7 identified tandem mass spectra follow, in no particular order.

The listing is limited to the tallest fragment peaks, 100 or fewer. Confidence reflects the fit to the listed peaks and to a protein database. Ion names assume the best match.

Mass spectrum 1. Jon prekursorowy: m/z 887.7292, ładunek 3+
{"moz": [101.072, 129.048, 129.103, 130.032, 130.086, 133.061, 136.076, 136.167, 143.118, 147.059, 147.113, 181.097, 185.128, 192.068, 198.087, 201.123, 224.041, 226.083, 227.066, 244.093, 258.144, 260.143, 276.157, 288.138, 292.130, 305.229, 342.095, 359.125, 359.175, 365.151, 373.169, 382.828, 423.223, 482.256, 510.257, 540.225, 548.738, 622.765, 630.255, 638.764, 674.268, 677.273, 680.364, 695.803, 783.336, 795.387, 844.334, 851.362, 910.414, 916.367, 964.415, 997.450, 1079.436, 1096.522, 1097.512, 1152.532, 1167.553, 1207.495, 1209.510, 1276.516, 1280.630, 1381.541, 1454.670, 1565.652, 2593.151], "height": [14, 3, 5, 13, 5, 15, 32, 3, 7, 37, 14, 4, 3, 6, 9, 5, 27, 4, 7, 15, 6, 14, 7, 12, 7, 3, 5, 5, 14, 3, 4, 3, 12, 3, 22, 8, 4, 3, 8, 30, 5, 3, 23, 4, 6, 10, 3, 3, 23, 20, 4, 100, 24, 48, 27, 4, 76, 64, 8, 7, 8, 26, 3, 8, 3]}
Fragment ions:
| m/z | ion |
|---|---|
| 997.450 | y9 |
| 1167.553 | y11 |
| 1207.495 | b10 |
| 1096.522 | y10 |
| 136.076 | immonium Y |
| 1381.541 | b11 |
| 1079.436 | b9 |
| 910.414 | y8 |
| 680.364 | y6 |
| 510.257 | y4 |
| 916.367 | b8 |
| 244.093 | b2 |
| 359.175 | int C[+71.0371]LA |
| 101.072 | immonium Q |
| 147.113 | y1 |
| 260.143 | int C[+71.0371]L-CO |
| 288.138 | int C[+71.0371]L |
| 423.223 | y3 |
| 795.387 | y7 |
| 1280.630 | y12 |
| 1565.652 | b13 |
| 540.225 | b9++ |
| 292.130 | int YQ |
| 276.157 | y2 |
| 227.066 | b2-NH3 |
| 258.144 | y2-H2O |
| 783.336 | b13++ |
| 130.086 | y1-NH3 |
| 129.103 | y1-H2O |
| 359.125 | b3 |
| 342.095 | b3-NH3 |
| 201.123 | int LS |
| 373.169 | int AVSD |
| 226.083 | b2-H2O |
| 1454.670 | y13 |
| 185.128 | int LA |
Best match: DQDGNRETYQC[+71.0371]LAVSDDGLSFEK (prob. 90%)

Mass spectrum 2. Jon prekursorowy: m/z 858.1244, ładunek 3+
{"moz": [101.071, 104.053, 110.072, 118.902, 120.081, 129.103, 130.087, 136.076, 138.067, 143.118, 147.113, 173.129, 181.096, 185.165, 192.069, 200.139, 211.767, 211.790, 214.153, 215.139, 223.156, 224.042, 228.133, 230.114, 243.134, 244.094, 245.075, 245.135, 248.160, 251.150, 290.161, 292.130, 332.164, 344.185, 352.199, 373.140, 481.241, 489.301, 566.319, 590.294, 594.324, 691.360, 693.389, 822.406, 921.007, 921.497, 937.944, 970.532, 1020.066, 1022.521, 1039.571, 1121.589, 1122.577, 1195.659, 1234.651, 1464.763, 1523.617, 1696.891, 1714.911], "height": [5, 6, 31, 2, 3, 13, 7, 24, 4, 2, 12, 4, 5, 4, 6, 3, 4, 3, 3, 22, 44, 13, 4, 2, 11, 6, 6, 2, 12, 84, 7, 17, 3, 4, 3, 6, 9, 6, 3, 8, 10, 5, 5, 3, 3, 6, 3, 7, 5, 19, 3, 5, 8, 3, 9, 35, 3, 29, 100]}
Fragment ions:
| m/z | ion |
|---|---|
| 110.072 | immonium H |
| 136.076 | immonium Y |
| 215.139 | a2 |
| 129.103 | y1-H2O |
| 147.113 | y1 |
| 243.134 | b2 |
| 590.294 | y6 |
| 970.532 | y19++ |
| 130.087 | y1-NH3 |
| 104.053 | immonium M |
| 101.071 | immonium Q |
| 1020.066 | y20++ |
| 228.133 | int GVA |
| 1039.571 | y10 |
| 1195.659 | y12 |
| 921.007 | y18++ |
| 120.081 | immonium F |
Best match: EIYQVVFDAQALGVAHIKPGMTGK (prob. 90%)
Molecular formula: C117H186N30O33S | Bond coverage: 8 of 23

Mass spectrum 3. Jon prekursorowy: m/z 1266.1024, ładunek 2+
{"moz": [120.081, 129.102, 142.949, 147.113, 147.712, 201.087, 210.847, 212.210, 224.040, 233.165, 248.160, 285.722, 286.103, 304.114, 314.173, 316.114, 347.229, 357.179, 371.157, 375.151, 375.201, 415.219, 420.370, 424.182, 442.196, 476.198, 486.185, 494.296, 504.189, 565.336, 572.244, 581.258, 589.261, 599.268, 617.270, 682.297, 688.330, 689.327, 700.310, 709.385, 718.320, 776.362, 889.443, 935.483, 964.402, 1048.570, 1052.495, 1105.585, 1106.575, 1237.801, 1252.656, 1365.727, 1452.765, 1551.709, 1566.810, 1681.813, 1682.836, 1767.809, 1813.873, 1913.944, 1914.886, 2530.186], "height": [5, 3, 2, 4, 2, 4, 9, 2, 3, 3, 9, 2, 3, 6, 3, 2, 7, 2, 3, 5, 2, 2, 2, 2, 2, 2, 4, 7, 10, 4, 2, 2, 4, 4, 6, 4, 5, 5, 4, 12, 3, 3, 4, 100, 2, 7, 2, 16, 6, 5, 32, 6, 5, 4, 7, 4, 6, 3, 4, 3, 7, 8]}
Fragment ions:
| m/z | ion |
|---|---|
| 1914.886 | y15 |
| 689.327 | y5 |
| 120.081 | immonium F |
| 147.113 | y1 |
| 889.443 | y7 |
| 1551.709 | y12 |
| 1767.809 | y14 |
| 776.362 | y6 |
| 233.165 | a2 |
| 129.102 | y1-H2O |
| 1052.495 | y8 |
Best match: FLENLFSEQEIEYLSHEEFK (prob. 90%)
Molecular formula: C117H167N25O38 | Bond coverage: 8 of 19

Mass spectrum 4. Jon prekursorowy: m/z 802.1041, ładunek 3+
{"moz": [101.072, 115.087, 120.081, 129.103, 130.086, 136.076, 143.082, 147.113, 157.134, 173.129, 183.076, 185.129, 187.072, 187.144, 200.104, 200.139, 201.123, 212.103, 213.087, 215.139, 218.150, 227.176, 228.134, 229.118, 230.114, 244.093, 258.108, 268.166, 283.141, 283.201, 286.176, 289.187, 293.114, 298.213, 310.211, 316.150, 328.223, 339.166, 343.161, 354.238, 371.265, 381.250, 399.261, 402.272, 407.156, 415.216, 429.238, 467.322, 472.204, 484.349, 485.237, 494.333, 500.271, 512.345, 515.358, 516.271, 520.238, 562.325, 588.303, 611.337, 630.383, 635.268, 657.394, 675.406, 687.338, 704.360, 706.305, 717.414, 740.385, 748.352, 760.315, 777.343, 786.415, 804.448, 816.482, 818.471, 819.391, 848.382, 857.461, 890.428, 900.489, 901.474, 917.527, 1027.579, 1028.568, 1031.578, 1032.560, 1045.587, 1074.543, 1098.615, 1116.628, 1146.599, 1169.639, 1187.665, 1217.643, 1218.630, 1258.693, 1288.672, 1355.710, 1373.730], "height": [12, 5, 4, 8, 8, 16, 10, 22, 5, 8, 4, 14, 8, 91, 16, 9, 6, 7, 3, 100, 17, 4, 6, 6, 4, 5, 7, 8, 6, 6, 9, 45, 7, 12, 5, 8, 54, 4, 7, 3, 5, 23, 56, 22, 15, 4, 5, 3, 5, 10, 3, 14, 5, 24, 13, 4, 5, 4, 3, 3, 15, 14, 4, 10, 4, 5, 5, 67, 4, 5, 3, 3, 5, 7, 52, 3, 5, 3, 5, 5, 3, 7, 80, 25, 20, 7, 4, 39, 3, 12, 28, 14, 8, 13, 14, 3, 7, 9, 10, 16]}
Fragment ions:
| m/z | ion |
|---|---|
| 215.139 | b2 |
| 187.144 | a2 |
| 917.527 | y9 |
| 717.414 | y7 |
| 399.261 | b4 |
| 328.223 | b3 |
| 816.482 | y8 |
| 289.187 | y3 |
| 1045.587 | y10 |
| 1116.628 | y11 |
| 1027.579 | y10-H2O |
| 512.345 | b5 |
| 381.250 | b4-H2O |
| 402.272 | y4 |
| 147.113 | y1 |
| 1028.568 | y10-NH3 |
| 218.150 | y2 |
| 1373.730 | y14 |
| 200.104 | int AQ |
| 136.076 | immonium Y |
| 630.383 | y6 |
| 407.156 | int YEN |
| 494.333 | b5-H2O |
| 1217.643 | b11 |
| 1146.599 | b10 |
| 185.129 | int LA |
| 1187.665 | y12 |
| 515.358 | y5 |
| 298.213 | int LLA |
| 101.072 | immonium Q |
| 1098.615 | y11-H2O |
| 675.406 | b6 |
| 1355.710 | y14-H2O |
| 143.082 | int AA |
| 484.349 | a5 |
| 1288.672 | b12 |
| 200.139 | y2-H2O |
| 129.103 | y1-H2O |
| 316.150 | int SDI |
| 187.072 | int DA |
| 130.086 | y1-NH3 |
| 804.448 | b7 |
| 212.103 | int QT-H2O |
| 343.161 | int NID |
| 258.108 | int DAA |
| 1258.693 | y13 |
| 901.474 | b8-NH3 |
| 293.114 | int YE |
| 1031.578 | b9 |
| 229.118 | int ID |
| 228.134 | int NI |
| 201.123 | y2-NH3 |
| 244.093 | int EN |
| 472.204 | int ENID |
| 520.238 | int LYEN |
| 371.265 | a4 |
| 115.087 | int AA-CO |
| 157.134 | int LA-CO |
| 310.211 | b3-H2O |
| 657.394 | b6-H2O |
| 230.114 | int QT |
| 227.176 | int LL |
| 415.216 | int VSDI |
| 900.489 | b8-H2O |
Best match: TLLALYENIDAAAQTVSDIIAAK (prob. 99%)
Molecular formula: C107H178N26O36 | Bond coverage: 20 of 22

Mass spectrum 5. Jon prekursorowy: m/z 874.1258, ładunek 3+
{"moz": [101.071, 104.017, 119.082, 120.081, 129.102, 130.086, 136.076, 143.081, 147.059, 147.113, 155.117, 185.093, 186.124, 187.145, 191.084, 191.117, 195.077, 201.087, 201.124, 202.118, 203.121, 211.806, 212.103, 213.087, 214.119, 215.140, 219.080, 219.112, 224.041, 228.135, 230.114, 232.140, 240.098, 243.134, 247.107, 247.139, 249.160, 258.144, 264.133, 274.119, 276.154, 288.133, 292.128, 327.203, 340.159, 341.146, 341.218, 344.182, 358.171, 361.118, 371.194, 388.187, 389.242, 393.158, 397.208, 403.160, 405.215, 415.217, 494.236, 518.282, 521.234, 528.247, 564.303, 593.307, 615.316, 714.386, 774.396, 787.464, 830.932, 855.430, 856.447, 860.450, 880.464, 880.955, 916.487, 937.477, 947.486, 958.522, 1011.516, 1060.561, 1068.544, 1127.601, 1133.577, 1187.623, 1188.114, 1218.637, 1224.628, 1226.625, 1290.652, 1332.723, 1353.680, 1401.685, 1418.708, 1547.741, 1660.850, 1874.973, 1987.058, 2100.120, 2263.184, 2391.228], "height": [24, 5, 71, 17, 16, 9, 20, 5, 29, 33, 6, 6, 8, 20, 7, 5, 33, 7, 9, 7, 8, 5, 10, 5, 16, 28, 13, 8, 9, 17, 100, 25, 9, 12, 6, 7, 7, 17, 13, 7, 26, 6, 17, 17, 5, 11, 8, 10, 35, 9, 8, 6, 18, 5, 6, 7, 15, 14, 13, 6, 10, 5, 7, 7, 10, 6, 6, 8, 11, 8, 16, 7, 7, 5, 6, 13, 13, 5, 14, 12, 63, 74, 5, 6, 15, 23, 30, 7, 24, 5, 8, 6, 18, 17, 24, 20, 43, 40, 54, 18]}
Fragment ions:
| m/z | ion |
|---|---|
| 230.114 | b2 |
| 1127.601 | y9 |
| 2263.184 | y18 |
| 1987.058 | y16 |
| 2100.120 | y17 |
| 358.171 | b3 |
| 147.113 | y1 |
| 215.140 | int LE-CO |
| 276.154 | y2 |
| 101.071 | immonium Q |
| 1660.850 | y13 |
| 1290.652 | y10 |
| 136.076 | immonium Y |
| 389.242 | y3 |
| 1418.708 | y11 |
| 2391.228 | y19 |
| 1547.741 | y12 |
| 258.144 | y2-H2O |
| 327.203 | int LNV |
| 228.135 | int LN |
| 292.128 | int QY |
| 129.102 | y1-H2O |
| 214.119 | int NV |
| 405.215 | int QYL |
| 1188.114 | y19-NH3++ isotope |
| 264.133 | int QY-CO |
| 937.477 | y15++ |
| 243.134 | int LE |
| 341.146 | b3-NH3 |
| 830.932 | y13++ |
| 521.234 | b4 |
| 212.103 | b2-H2O |
| 130.086 | y1-NH3 |
| 787.464 | y6 |
| 341.218 | int LLN |
| 371.194 | int LEQ |
| 186.124 | int NV-CO |
| 880.464 | y14++ |
| 202.118 | a2 |
| 564.303 | y9++ |
| 1187.623 | y19-NH3++ |
| 518.282 | y4 |
| 1401.685 | y11-NH3 |
| 774.396 | y12++ |
| 340.159 | b3-H2O |
| 213.087 | b2-NH3 |
Best match: TQQYLLNVLEQYPQDRIEIEK (prob. 99%)
Molecular formula: C117H186N30O38 | Bond coverage: 16 of 20

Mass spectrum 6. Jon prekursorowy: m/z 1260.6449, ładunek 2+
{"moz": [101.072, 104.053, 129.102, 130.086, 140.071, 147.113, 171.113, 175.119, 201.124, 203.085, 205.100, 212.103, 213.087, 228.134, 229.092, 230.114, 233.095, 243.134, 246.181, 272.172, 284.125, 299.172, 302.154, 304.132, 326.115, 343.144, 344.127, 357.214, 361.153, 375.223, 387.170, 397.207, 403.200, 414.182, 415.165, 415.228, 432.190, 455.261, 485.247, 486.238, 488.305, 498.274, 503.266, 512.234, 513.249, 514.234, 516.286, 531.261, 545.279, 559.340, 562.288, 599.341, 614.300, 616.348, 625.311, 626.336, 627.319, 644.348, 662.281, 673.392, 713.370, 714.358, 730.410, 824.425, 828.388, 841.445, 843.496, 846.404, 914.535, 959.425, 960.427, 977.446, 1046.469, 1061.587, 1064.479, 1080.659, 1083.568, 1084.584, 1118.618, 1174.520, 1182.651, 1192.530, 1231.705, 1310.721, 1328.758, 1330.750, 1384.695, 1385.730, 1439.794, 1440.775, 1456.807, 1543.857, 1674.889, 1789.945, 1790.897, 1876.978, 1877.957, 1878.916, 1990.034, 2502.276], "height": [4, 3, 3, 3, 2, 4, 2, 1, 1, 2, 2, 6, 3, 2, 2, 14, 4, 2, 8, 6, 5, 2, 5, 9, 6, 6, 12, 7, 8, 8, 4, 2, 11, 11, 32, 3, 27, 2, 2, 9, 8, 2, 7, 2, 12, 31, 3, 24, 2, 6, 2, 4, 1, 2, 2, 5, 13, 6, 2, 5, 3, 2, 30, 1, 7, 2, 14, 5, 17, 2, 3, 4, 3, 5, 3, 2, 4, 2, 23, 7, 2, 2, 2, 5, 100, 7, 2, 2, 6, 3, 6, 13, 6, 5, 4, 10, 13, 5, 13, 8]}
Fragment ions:
| m/z | ion |
|---|---|
| 1328.758 | y13 |
| 415.165 | b4-NH3 |
| 514.234 | b5-NH3 |
| 730.410 | y7 |
| 432.190 | b4 |
| 531.261 | b5 |
| 1118.618 | y11 |
| 914.535 | y9 |
| 230.114 | b2 |
| 843.496 | y8 |
| 1990.034 | y19 |
| 1543.857 | y15 |
| 627.319 | b6-NH3 |
| 513.249 | b5-H2O |
| 344.127 | b3-NH3 |
| 403.200 | int TMAV |
| 414.182 | b4-H2O |
| 1876.978 | y18 |
| 304.132 | int TMA |
| 375.223 | y3 |
| 246.181 | y2 |
| 361.153 | b3 |
| 488.305 | y4 |
| 828.388 | b8-H2O |
| 1174.520 | b11-H2O |
| 357.214 | y3-H2O |
| 503.266 | a5 |
| 1674.889 | y16 |
| 559.340 | y5 |
| 212.103 | b2-H2O |
| 644.348 | b6 |
| 343.144 | b3-H2O |
| 1439.794 | y14-NH3 |
| 1456.807 | y14 |
| 846.404 | b8 |
| 1061.587 | y10 |
| 1789.945 | y17 |
| 673.392 | y6 |
| 302.154 | int MAV |
| 626.336 | b6-H2O |
| 147.113 | y1 |
| 1790.897 | b17 |
| 977.446 | b9 |
| 101.072 | a1 |
| 233.095 | int TM |
| 213.087 | b2-NH3 |
| 130.086 | y1-NH3 |
| 104.053 | immonium M |
| 1064.479 | b10 |
| 129.102 | y1-H2O |
| 713.370 | b7-H2O |
| 960.427 | b9-NH3 |
| 1046.469 | b10-H2O |
| 714.358 | b7-NH3 |
| 299.172 | int NAL |
| 1192.530 | b11 |
| 171.113 | int AV |
| 616.348 | y12++ |
| 205.100 | int TM-CO |
| 243.134 | int LE |
| 203.085 | int MA |
| 1231.705 | y12 |
| 959.425 | b9-H2O |
| 201.124 | int IS |
Best match: QTMAVISDMSQPLGFAIGNALEVK (prob. 99%)
Molecular formula: C110H182N28O35S2 | Bond coverage: 22 of 23

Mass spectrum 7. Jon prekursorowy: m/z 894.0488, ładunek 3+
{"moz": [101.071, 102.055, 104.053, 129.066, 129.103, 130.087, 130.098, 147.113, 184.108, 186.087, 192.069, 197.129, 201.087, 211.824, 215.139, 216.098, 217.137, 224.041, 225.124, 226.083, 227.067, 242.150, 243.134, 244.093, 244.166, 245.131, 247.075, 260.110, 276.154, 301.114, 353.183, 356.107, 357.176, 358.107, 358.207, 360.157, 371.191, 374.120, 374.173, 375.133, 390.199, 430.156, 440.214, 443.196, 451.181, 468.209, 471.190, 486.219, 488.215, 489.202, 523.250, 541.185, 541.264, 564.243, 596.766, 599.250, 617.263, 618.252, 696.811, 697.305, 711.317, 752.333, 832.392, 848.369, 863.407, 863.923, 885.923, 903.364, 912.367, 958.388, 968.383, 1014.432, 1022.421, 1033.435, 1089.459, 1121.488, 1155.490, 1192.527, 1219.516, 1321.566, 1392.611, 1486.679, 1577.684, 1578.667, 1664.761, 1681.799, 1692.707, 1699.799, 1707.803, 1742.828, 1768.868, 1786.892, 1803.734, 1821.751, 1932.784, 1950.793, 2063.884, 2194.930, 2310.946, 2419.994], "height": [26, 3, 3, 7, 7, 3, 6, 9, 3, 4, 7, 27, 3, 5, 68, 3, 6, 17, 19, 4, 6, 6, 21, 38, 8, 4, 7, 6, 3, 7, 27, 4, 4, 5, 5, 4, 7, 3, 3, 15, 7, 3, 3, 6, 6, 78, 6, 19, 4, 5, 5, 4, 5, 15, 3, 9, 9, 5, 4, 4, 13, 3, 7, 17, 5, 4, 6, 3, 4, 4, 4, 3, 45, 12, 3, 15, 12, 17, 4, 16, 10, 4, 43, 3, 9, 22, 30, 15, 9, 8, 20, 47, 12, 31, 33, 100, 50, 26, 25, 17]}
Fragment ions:
| m/z | ion |
|---|---|
| 1950.793 | y16 |
| 468.209 | b4-H2O |
| 215.139 | a2 |
| 2063.884 | y17 |
| 1022.421 | y7 |
| 1577.684 | y13 |
| 244.093 | int QD |
| 1932.784 | y16-H2O |
| 1821.751 | y15 |
| 1692.707 | y14 |
| 353.183 | b3-H2O |
| 2194.930 | y18 |
| 101.071 | immonium Q |
| 243.134 | b2 |
| 486.219 | b4 |
| 225.124 | b2-H2O |
| 1192.527 | y9 |
| 848.369 | y6 |
| 2419.994 | y20-H2O |
| 1321.566 | y10 |
| 1121.488 | y8 |
| 564.243 | y4 |
| 375.133 | int QDM |
| 711.317 | y5 |
| 1803.734 | y15-H2O |
| 1155.490 | y19++ |
| 1392.611 | y11 |
| 147.113 | y1 |
| 617.263 | b5 |
| 599.250 | b5-H2O |
| 129.103 | y1-H2O |
| 301.114 | int DGQ |
| 371.191 | b3 |
| 390.199 | y3 |
| 247.075 | int DM |
| 242.150 | int IQ |
| 217.137 | int MI-CO |
| 489.202 | int DMIE |
| 245.131 | int MI |
| 186.087 | int GQ |
| 1219.516 | y20++ |
| 360.157 | int DMI |
| 357.176 | int IQD |
| 488.215 | int IQDM |
| 356.107 | int EED-H2O |
| 696.811 | y11++ |
| 374.173 | int MIE |
| 201.087 | int AE |
| 276.154 | y2 |
| 104.053 | immonium M |
| 102.055 | a1 |
| 130.087 | y1-NH3 |
| 596.766 | y9++ |
| 430.156 | int EDGQ |
| 374.120 | int EED |
| 1089.459 | y18-NH3++ |
| 752.333 | y12-NH3++ |
| 216.098 | int QD-CO |
Best match: EIQDMIEEDGQAEAVC[+71.0371]HFC[+71.0371]NEK (prob. 90%)

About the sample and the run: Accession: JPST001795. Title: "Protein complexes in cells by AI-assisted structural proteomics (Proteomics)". Organism: Bacillus subtilis subsp. subtilis str. 168. Cells lysed with lysozyme and sonication, proteins precipitated with chloroform/methanol, reduced, alkylated with acrylamide and digested with LysC/trypsin, then cleaned on C18 StageTips; 90 min reversed-phase nanoLC on a Q Exactive HF with HCD. Sample conditions: strain: 168. Protease used: trypsin.